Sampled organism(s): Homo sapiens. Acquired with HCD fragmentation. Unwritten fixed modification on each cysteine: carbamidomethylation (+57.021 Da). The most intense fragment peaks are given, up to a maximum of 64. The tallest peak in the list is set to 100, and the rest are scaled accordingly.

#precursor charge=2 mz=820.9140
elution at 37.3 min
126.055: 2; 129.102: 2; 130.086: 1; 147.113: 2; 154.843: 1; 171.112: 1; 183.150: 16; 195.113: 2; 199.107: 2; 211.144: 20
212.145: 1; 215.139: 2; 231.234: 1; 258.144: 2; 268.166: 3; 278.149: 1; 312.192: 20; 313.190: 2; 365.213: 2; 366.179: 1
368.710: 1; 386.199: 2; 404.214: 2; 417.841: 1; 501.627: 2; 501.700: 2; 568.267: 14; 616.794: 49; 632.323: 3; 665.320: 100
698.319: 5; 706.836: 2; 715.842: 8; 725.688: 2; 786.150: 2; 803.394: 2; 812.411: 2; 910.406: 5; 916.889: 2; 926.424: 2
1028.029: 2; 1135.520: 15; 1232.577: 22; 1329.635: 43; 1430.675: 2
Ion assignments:
147.113: y1
404.214: y3
632.323: y5
910.406: y7
1135.520: y9
568.267: y9(2+)
1232.577: y10
616.794: y10(2+)
1329.635: y11
665.320: y11(2+)
1430.675: y12
715.842: y12(2+)
211.144: b2
312.192: b3
129.102: y1-H2O
130.086: y1-NH3
258.144: y2-H2O
386.199: y3-H2O
706.836: y12-H2O(2+)
183.150: a2
171.112: int(TP-CO)
195.113: int(PP)
199.107: int(TP)
215.139: int(LT)
212.145: b2 iso1
Peptide: PLTPPPQYDEVQEK
Match probability: 0.99
Calculated monoisotopic mass: 1639.8094 Da; Error: +2.5 ppm; Backbone bonds with an ion: 8 of 13; Measured neutral mass: 1639.813 Da